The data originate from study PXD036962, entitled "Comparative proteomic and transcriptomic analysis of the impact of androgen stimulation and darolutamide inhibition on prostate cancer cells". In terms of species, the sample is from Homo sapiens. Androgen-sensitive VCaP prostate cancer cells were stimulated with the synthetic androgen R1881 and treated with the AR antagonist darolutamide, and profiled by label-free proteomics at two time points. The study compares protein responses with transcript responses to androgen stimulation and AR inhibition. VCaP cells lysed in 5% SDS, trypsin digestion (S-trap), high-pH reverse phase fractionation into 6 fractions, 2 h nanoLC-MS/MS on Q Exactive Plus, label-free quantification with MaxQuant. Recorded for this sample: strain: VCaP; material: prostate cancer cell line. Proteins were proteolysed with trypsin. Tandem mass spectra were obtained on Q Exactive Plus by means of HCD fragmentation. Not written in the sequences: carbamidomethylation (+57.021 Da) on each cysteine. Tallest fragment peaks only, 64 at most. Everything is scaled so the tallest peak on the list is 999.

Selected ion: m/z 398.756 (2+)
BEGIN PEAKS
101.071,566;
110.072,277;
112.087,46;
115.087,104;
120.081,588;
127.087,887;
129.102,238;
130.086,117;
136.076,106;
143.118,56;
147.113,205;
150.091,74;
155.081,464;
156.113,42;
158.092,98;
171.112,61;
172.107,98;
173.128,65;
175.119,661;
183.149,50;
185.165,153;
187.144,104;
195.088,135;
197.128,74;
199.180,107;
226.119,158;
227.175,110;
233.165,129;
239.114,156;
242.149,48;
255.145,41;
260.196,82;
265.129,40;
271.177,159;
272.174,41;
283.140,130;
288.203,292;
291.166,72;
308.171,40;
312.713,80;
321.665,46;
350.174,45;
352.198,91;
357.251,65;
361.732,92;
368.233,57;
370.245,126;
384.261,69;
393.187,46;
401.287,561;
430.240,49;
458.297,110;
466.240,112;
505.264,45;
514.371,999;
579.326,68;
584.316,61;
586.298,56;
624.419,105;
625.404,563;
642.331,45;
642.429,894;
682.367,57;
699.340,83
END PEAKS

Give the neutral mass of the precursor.
Mass (neutral) 795.497 Da, computed as (m/z − 1.00728) × 2.

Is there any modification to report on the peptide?
No modification to report.

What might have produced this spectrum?
  GPQLLLR | confident, 99%

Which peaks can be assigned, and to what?
175.119 [y1 +R], 288.203 [y2 +L], 401.287 [y3 +L], 514.371 [y4 +L], 642.429 [y5 +Q], 370.245 [y6^2 +P], 155.081 [b2 +GP], 283.140 [b3 +Q], 158.092 [y1-NH3], 271.177 [y2-NH3], 384.261 [y3-NH3], 625.404 [y5-NH3], 361.732 [y6-NH3^2], 265.129 [b3-H2O], 127.087 [a2], 255.145 [a3], 199.180 [int LL-CO], 226.119 [int PQ], 227.175 [int LL], 242.149 [int QL], 101.071 [immonium Q], 112.087 [immonium R-NH3]